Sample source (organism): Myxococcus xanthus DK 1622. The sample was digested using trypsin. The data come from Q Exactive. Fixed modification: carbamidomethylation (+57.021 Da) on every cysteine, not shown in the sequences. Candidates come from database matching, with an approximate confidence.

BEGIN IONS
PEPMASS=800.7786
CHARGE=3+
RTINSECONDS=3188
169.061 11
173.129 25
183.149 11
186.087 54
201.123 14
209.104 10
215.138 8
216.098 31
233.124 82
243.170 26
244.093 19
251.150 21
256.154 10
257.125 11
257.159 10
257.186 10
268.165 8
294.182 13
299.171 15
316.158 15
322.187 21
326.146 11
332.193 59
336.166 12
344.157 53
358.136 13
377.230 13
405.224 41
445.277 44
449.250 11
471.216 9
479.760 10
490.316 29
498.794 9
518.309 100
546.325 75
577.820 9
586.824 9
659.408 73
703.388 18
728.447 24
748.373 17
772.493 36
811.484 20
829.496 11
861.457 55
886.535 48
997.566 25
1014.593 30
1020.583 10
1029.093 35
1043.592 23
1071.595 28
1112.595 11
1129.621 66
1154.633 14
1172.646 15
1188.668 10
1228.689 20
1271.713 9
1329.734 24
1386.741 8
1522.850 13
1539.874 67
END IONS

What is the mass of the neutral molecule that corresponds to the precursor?
The calculation (m/z − 1.00728) × 3 returns 2399.314 Da.

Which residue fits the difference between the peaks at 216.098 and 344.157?
Peak-to-peak difference 128.059; matches glutamine (Q), residue mass 128.059.

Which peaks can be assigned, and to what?
518.31,int(PVAHL)
546.33,y5
659.41,y6
1539.87,y14
1129.62,y10
332.19,y3
861.46,b9
186.09,int(GQ)
344.16,b4
886.54,y8
445.28,y4
405.22,int(PVAH)
772.49,y7
1029.09,y19++
216.10,b3
1014.59,y9
1071.60,b11
997.57,y9-NH3
173.13,int(TV-CO)
1329.73,y12
322.19,int(AHL)
251.15,int(HL)
1228.69,y11
244.09,int(DQ)
748.37,b8
1172.65,b12
299.17,int(LGQ)
201.12,int(TV)
1154.63,b12-H2O
1522.85,y14-NH3
358.14,int(DQN)
1112.60,y10-NH3
326.15,b4-H2O
257.13,int(AGQ)
1020.58,y19-NH3++
257.16,y2-H2O
209.10,int(AH)
479.76,b10++
1271.71,b13
586.82,b12++
471.22,int(DQNL)
498.79,y9-H2O++
577.82,b12-H2O++
215.14,int(IT)
268.17,int(PVA)
1386.74,b14

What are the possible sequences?
SAGQPVAHLPITVDQNLLTLGQK (firm, 99%)

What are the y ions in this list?
y3, y4, y5, y6, y7, y8, y9, y10, y11, y12, y14 and y19.

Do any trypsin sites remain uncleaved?
Zero missed sites.

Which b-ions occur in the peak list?
b3, b4, b8, b9, b10, b11, b12, b13 and b14.

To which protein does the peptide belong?
Cytochrome c family protein (MXAN_6082, Q1CZF6), residues 80 to 102.